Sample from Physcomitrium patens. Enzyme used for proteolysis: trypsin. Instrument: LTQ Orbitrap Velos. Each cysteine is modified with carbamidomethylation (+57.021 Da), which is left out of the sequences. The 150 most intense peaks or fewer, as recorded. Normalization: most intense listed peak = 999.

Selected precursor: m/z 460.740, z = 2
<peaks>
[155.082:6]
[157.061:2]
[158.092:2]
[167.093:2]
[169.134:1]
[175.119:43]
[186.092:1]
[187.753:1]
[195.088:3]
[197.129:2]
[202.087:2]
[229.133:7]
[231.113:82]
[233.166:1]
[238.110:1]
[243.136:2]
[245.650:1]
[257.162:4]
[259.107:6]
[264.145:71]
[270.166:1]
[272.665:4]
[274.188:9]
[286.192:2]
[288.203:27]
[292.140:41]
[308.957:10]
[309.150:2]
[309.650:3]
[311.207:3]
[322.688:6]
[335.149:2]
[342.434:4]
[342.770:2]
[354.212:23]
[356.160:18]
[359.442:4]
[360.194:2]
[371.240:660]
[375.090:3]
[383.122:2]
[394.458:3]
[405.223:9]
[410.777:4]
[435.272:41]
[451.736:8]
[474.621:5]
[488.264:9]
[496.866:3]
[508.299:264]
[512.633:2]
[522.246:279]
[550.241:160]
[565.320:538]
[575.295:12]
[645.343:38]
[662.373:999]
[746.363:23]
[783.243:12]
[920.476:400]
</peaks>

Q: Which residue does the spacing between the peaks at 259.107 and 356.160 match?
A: The gap amounts to 97.053; the matching residue is proline (P) at residue mass 97.053.

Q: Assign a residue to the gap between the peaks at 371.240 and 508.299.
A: The interval measures 137.059 and matches histidine (H), residue mass 137.059.

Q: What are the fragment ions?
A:
ion	m/z
y1 +R	175.12
y2 +V	274.19
y3 +P	371.24
y4 +H	508.30
y5 +G	565.32
y6 +P	662.37
y7++ +F	405.22
b2 +(pyro)-QF	259.11
b3 +P	356.16
b5 +GH	550.24
b7 +PV	746.36
y1-NH3	158.09
y2-NH3	257.16
y3-NH3	354.21
y6-NH3	645.34
a2	231.11
a5	522.25
p-H2O++	451.74
p	920.48
int(PG)	155.08
int(GH-CO)	167.09
int(PV-CO)	169.13
int(GH)	195.09
int(PV)	197.13
int(PGH)	292.14
int(PGHPV)	488.26

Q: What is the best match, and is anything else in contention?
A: (pyro)-QFPGHPVR, 0.99